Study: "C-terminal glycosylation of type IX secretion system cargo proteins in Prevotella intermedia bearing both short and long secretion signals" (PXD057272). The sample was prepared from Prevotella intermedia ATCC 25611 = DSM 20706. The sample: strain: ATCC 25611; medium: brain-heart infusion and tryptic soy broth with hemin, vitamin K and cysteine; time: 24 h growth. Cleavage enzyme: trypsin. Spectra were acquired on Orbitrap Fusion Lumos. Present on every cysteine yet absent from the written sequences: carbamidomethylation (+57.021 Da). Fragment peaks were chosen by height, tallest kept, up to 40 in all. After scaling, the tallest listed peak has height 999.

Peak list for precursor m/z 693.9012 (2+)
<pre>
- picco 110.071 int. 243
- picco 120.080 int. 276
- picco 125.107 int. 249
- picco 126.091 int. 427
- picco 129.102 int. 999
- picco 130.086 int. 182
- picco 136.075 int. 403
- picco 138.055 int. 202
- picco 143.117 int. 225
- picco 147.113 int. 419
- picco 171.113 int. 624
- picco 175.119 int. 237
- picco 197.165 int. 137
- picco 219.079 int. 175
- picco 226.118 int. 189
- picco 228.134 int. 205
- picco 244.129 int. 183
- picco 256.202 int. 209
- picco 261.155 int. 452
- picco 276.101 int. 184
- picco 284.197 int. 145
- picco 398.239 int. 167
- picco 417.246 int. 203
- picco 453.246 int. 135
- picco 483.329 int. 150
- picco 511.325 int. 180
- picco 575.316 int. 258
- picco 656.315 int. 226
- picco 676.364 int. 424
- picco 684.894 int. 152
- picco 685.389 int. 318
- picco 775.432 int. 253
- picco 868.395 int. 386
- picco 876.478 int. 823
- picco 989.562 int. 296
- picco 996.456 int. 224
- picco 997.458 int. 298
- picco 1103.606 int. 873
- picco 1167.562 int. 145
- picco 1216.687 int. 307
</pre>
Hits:
1. (+42.01)-KINITVTGTGVNK: 90%
Modifications: acetylation on the N-terminus
Theoretical neutral mass: 1385.7878 Da
Precursor error: +0.0 ppm
Matched intensity: 66%
Cleavages seen: 10 of 12
Source protein: Uncharacterized protein (PI172_0346, A0AAD1F6D8)
Position in protein: 452-464
Species: Prevotella intermedia
Precursor neutral mass: 1385.788 Da
Order not fixed by the main ion series: G8-T9, G10-V11
Assigned peaks: y1-H2O+ (129.102) | y1-NH3+ (130.086) | a1+ (143.117) | y1+ (147.113) | b1+ (171.113) | int(IN) (228.134) | y2-NH3+ (244.129) | a2+ (256.202) | y2+ (261.155) | b2+ (284.197) | b3+ (398.239) | y4+ (417.246) | a4+ (483.329) | b4+ (511.325) | y6+ (575.316) | y7+ (676.364) | precursor-H2O++ (684.894) | precursor-NH3++ (685.389) | y8+ (775.432) | y9+ (876.478) | y10+ (989.562) | y11+ (1103.606) | y12+ (1216.687)